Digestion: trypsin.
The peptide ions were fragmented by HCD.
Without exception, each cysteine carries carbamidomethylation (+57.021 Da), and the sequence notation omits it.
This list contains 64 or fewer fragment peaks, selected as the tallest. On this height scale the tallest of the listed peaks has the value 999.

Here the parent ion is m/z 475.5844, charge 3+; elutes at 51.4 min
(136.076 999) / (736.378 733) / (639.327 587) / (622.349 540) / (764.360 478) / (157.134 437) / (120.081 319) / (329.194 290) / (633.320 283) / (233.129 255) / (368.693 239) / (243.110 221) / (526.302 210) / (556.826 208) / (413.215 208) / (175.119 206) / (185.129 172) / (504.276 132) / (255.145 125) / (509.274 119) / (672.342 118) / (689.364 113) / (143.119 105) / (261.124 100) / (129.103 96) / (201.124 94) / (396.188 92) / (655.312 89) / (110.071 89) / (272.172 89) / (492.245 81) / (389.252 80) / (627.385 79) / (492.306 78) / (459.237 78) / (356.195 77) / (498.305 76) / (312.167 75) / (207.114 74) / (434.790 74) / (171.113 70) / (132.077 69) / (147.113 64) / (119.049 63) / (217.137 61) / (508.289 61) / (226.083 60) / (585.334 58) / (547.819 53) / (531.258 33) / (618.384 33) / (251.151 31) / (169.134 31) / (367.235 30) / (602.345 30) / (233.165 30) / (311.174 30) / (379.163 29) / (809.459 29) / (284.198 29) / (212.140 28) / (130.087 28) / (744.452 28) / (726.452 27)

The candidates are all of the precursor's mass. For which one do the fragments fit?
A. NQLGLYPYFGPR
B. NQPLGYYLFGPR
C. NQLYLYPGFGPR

A.

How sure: 0.99
Interpreted peaks: 175.119 y1; 272.172 y2; 329.194 y3; 639.327 y5; 736.378 y6; 368.693 y6(2+); 243.110 b2; 356.195 b3; 413.215 b4; 526.302 b5; 689.364 b6; 255.145 y2-NH3; 312.167 y3-NH3; 459.237 y4-NH3; 226.083 b2-NH3; 396.188 b4-NH3; 508.289 b5-H2O; 509.274 b5-NH3; 672.342 b6-NH3; 498.305 a5; 143.119 internal LG-CO; 171.113 internal LG; 233.129 internal YP-CO; 261.124 internal YP; 284.198 internal LGL; 120.081 immonium F; 136.076 immonium Y